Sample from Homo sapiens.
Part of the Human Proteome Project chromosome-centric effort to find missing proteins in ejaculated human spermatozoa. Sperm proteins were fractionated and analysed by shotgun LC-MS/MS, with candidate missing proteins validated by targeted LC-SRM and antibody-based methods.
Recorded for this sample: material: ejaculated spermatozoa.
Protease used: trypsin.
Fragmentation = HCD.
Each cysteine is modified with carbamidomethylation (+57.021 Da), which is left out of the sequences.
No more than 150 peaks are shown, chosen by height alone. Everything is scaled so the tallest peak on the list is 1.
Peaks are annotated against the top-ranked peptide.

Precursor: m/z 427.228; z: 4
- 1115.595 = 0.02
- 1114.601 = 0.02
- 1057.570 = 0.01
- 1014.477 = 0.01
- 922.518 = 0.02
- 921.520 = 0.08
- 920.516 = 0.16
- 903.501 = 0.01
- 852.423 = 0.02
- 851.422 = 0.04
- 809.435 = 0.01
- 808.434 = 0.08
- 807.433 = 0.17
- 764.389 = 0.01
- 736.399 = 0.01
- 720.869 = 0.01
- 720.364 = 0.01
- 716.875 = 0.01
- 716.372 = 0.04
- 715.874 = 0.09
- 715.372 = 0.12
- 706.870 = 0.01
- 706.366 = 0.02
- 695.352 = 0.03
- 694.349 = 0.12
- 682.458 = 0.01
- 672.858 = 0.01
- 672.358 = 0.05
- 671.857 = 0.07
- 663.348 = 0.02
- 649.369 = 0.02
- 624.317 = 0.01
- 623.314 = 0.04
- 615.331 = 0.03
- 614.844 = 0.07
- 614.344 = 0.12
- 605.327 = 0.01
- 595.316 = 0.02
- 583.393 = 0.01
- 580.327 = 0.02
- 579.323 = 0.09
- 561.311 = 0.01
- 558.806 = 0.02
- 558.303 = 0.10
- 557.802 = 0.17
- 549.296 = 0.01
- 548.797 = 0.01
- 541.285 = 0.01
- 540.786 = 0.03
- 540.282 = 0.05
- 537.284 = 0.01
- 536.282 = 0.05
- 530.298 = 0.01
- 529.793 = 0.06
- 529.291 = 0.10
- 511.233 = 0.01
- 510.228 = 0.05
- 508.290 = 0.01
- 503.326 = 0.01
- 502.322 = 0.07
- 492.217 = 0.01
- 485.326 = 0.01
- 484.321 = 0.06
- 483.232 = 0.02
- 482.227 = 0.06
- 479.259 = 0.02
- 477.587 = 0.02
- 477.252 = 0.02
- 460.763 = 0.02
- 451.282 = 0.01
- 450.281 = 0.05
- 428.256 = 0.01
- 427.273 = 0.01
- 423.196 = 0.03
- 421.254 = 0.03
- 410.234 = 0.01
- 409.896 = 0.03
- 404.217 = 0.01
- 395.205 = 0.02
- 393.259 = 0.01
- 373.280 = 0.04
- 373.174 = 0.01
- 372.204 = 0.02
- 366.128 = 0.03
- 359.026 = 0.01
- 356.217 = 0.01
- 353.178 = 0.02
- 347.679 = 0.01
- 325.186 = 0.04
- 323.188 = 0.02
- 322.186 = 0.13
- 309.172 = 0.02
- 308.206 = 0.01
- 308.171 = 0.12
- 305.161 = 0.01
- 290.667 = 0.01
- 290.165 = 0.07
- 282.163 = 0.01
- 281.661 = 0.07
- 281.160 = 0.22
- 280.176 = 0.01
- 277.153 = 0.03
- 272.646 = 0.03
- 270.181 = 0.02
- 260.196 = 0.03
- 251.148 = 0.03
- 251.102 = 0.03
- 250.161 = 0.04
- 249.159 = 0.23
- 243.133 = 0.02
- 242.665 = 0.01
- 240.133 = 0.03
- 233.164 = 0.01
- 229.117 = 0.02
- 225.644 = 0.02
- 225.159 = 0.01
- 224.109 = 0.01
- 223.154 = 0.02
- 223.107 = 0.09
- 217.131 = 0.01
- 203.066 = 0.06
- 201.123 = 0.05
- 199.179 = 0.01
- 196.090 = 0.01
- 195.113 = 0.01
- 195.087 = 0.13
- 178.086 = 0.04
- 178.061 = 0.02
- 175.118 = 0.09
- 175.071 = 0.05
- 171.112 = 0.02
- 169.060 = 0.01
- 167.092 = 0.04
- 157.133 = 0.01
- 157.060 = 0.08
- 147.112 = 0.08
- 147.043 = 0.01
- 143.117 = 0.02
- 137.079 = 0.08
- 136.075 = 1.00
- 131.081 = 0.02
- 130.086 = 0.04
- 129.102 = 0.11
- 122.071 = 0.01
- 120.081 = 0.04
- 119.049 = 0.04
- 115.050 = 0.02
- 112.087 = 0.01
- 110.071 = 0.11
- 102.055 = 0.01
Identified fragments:
175.118	y1 +R
322.186	y2 +F
450.281	y3 +K
225.644	y3++
579.323	y4 +E
290.165	y4++
694.349	y5 +D
347.679	y5++
807.433	y6 +L
404.217	y6++
920.516	y7 +L
460.763	y7++
1057.570	y8 +H
529.291	y8++
1114.601	y9 +G
557.802	y9++
372.204	y9+++
614.344	y10++ +I
409.896	y10+++
671.857	y11++ +D
715.372	y12++ +S
477.252	y12+++
277.153	b2 +LY
305.161	y2-NH3
217.131	y3-NH3++
561.311	y4-H2O
281.160	y4-H2O++
548.797	y9-H2O++
663.348	y11-NH3++
706.366	y12-H2O++
249.159	a2
143.117	IG-CO internal
167.092	GH-CO internal
171.112	IG internal
175.071	SD-CO internal
195.087	GH internal
201.123	DI-CO internal
203.066	SD internal
223.107	YS-CO internal
223.154	HL-CO internal
229.117	DI internal
251.102	YS internal
251.148	HL internal
308.171	IGH internal
366.128	YSD internal
421.254	IGHL internal
423.196	DIGH internal
479.259	HLLD internal
102.055	E immonium
110.071	H immonium
112.087	R-NH3 immonium
120.081	F immonium
136.075	Y immonium
137.079	Y immonium isotope
196.090	GH internal isotope
224.109	YS-CO internal isotope
250.161	a2 isotope
281.661	y4-H2O++ isotope
282.163	y4-H2O++ 2nd isotope
290.667	y4++ isotope
309.172	IGH internal isotope
323.188	y2 isotope
410.234	y10+++ isotope
451.282	y3 isotope
477.587	y12+++ isotope
529.793	y8++ isotope
530.298	y8++ 2nd isotope
549.296	y9-H2O++ isotope
558.303	y9++ isotope
558.806	y9++ 2nd isotope
580.327	y4 isotope
614.844	y10++ isotope
672.358	y11++ isotope
672.858	y11++ 2nd isotope
695.352	y5 isotope
706.870	y12-H2O++ isotope
715.874	y12++ isotope
716.372	y12++ 2nd isotope
716.875	y12++ 3rd isotope
808.434	y6 isotope
809.435	y6 2nd isotope
921.520	y7 isotope
922.518	y7 2nd isotope
1115.595	y9 isotope
Match: LYSDIGHLLDEKFR - 99%
Monoisotopic mass: 1704.8835 Da; Explained intensity: 76%; Species: Homo sapiens; Order not shown by the fragments: L1-Y2